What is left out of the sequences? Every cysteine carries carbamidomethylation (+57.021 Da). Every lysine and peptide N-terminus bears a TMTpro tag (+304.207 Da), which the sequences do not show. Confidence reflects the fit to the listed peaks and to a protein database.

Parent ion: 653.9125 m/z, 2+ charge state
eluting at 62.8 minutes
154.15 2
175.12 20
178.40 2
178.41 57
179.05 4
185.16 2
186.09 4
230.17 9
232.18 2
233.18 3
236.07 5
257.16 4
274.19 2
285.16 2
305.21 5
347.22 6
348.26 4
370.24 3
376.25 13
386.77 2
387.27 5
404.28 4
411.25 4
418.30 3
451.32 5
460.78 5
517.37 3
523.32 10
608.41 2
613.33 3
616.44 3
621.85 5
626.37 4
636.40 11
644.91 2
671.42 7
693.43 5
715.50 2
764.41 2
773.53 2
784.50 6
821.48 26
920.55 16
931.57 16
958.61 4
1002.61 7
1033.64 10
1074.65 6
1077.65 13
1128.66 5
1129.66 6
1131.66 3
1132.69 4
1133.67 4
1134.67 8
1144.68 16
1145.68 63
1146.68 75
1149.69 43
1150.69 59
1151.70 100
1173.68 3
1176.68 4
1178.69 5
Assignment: AFLGQVLVR (almost certain)
Formula: C55[13C]7H104N14[15N]2O14
Theoretical neutral mass: 1305.8093 Da
Intensity explained: 23%
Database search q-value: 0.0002
Species: Homo sapiens
Precursor neutral mass: 1305.810 Da
Residues the ladder does not order: none
Fragment matches:
154.15 2 "?"
175.12 20 "y1"
178.40 2 "?"
178.41 57 "?"
179.05 4 "?"
185.16 2 "?"
186.09 4 "?"
230.17 9 "?"
232.18 2 "?"
233.18 3 "?"
236.07 5 "?"
257.16 4 "y2-NH3"
274.19 2 "y2"
285.16 2 "int(GQV)"
305.21 5 "cleaved tag"
347.22 6 "?"
348.26 4 "a1"
370.24 3 "y3-NH3"
376.25 13 "b1"
386.77 2 "?"
387.27 5 "y3"
404.28 4 "?"
411.25 4 "?"
418.30 3 "?"
451.32 5 "?"
460.78 5 "?"
517.37 3 "?"
523.32 10 "b2"
608.41 2 "a3"
613.33 3 "?"
616.44 3 "?"
621.85 5 "?"
626.37 4 "?"
636.40 11 "b3"
644.91 2 "p-H2O(2+)"
671.42 7 "y6"
693.43 5 "b4"
715.50 2 "?"
764.41 2 "?"
773.53 2 "?"
784.50 6 "y7"
821.48 26 "b5"
920.55 16 "b6"
931.57 16 "y8"
958.61 4 "?"
1002.61 7 "?"
1033.64 10 "b7"
1074.65 6 "?"
1077.65 13 "?"
1128.66 5 "?"
1129.66 6 "?"
1131.66 3 "?"
1132.69 4 "?"
1133.67 4 "?"
1134.67 8 "?"
1144.68 16 "?"
1145.68 63 "?"
1146.68 75 "?"
1149.69 43 "?"
1150.69 59 "?"
1151.70 100 "?"
1173.68 3 "?"
1176.68 4 "?"
1178.69 5 "?"

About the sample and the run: This sample is of Homo sapiens origin. Experimental condition: strain: HCT116; material: cell lysate; extract: soluble fraction after 48-58 °C heat gradient; multiplexed treatments: water control, O-acetyl-ADP-ribose, ADP-ribose, nicotinamide, NAD, AMP (1 mM each). Cleavage enzyme: trypsin. Spectra were acquired by HCD fragmentation; the instrument was Orbitrap Fusion Lumos.